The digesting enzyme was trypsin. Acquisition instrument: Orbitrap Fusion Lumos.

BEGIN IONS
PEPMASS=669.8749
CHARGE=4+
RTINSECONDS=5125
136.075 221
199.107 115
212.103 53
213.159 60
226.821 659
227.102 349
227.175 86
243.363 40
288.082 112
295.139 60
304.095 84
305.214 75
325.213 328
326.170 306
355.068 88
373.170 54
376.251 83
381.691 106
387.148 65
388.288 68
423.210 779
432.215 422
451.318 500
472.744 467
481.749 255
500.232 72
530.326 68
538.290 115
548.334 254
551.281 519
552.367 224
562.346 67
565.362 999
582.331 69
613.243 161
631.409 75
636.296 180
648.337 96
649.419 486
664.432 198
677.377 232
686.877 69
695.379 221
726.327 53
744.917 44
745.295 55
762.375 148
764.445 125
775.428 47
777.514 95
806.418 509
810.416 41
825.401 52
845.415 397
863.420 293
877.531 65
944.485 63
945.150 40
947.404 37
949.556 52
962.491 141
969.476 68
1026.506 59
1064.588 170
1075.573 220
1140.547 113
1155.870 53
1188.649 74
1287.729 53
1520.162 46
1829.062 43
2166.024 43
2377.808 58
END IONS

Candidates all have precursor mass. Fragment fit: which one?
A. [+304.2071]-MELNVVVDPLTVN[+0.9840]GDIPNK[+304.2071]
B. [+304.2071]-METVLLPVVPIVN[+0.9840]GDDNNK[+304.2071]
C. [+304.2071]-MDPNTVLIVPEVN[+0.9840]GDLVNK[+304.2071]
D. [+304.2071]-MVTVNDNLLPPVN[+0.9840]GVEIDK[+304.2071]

Candidate C: [+304.2071]-MDPNTVLIVPEVN[+0.9840]GDLVNK[+304.2071]. Number of matched b and y ions: 2 for A, 2 for B, 17 for C and 2 for D.

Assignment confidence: almost certain
Assigned peaks: 288.082 (internal N[+0.9840]GD), 305.214 (tag ion), 326.170 (internal VPE), 387.148 (internal VN[+0.9840]GD), 451.318 (y1), 548.334 (y2-NH3), 551.281 (b2), 565.362 (y2), 582.331 (y8++), 613.243 (internal PEVN[+0.9840]GD), 648.337 (b3), 664.432 (y3), 695.379 (y10++), 744.917 (y11++), 762.375 (b4), 777.514 (y4), 845.415 (b5-H2O), 863.420 (b5), 944.485 (b6-H2O), 949.556 (y6), 962.491 (b6), 1064.588 (y7), 1075.573 (b7), 1188.649 (b8), 1287.729 (b9)